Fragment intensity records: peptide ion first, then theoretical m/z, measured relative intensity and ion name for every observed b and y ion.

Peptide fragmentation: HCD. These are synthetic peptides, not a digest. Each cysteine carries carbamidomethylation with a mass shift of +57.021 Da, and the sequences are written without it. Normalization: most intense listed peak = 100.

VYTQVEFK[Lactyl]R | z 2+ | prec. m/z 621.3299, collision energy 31
175.119	100	y1
263.139	49	b2
326.177	1	y4^2
364.187	11	b3
375.235	10	y2
375.711	2	y5^2
439.740	1	y6^2
492.245	7	b4
522.303	25	y3
651.346	67	y4
750.414	78	y5
867.425	1	b7
878.473	37	y6
979.521	84	y7
1142.584	5	y8

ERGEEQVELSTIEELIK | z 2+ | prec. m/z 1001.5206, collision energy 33
147.113	100	y1
260.197	92	y2
373.281	40	y3
479.217	36	b8^2
502.324	32	y4
535.759	34	b9^2
601.258	25	b5
631.366	44	y5
686.341	41	b12^2
729.316	26	b6
750.862	23	b13^2
815.384	30	b14^2
828.385	62	b7
957.427	90	b8
1070.511	54	b9
1157.543	34	b10
1174.656	21	y10
1258.591	54	b11
1371.675	49	b12
1500.718	57	b13
1629.760	98	b14
1742.844	43	b15
1855.928	22	b16

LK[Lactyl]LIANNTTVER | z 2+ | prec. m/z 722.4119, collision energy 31
175.119	13	y1
304.162	7	y2
314.207	100	b2
360.188	1	y6^2
403.230	3	y3
427.292	55	b3
452.728	1	y8^2
504.278	5	y4
509.270	1	y9^2
540.376	4	b4
565.812	1	y10^2
605.325	6	y5
611.413	1	b5
665.870	2	y11^2
719.368	9	y6
725.456	1	b6
833.411	25	y7
839.499	1	b7
904.448	70	y8
940.546	1	b8
1017.532	57	y9
1130.616	82	y10
1140.662	1	b10
1330.733	1	y11